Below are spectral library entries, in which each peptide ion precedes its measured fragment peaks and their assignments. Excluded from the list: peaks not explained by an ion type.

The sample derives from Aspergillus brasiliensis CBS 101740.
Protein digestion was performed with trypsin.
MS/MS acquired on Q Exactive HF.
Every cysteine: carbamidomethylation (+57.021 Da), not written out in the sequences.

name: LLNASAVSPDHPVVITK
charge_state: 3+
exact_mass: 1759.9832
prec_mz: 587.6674
mz: [129.102, 130.086, 147.113, 199.180, 227.176, 248.162, 341.218, 546.800, 656.433, 1005.569, 1092.594, 1191.670]
ab: [58.1, 25.6, 31.7, 100.0, 18.8, 18.3, 19.3, 30.1, 44.4, 32.9, 42.6, 20.5]
label: ["y1-18", "y1-17", "y1", "a2", "b2", "y2", "b3", "y10(2+)", "y6", "y9", "y10", "y11"]
Est. probability: 99%